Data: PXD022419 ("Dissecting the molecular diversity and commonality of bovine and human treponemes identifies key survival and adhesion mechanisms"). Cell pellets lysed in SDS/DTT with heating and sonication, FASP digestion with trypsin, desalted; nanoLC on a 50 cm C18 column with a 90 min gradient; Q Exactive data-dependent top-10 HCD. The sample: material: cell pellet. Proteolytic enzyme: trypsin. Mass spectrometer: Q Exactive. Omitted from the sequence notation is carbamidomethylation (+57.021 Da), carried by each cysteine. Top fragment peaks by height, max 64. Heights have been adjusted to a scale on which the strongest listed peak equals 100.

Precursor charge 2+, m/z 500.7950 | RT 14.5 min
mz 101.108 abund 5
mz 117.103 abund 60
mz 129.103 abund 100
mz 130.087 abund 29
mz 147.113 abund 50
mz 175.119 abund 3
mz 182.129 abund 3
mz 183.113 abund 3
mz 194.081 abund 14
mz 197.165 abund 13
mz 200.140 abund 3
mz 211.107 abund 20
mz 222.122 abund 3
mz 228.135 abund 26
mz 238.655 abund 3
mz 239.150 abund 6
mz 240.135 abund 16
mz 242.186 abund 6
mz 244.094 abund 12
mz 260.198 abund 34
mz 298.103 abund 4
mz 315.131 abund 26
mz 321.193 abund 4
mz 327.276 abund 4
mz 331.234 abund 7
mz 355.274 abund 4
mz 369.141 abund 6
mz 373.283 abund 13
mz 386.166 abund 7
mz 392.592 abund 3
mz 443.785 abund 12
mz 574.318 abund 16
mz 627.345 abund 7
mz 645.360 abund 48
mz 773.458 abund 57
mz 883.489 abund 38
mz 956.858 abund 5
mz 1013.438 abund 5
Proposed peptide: VQKANEALK
Conf.: confident
Other possibilities: none
PTMs: none | Chemical formula: C43H77N13O14 | Precursor error: +4.1 ppm | Measured neutral mass: 999.575 Da | Residues the ladder does not order: V1-Q2, N5-E6
Peak annotations: 101.11: imm(K), 129.10: y1-H2O, 130.09: y1-NH3, 147.11: y1, 200.14: a2, 211.11: b2-NH3, 228.14: b2, 242.19: y2-H2O, 244.09: int NE, 260.20: y2, 315.13: int ANE, 331.23: y3, 386.17: int ANEA, 574.32: y5, 627.35: y6-H2O, 645.36: y6, 773.46: y7, 883.49: y8-H2O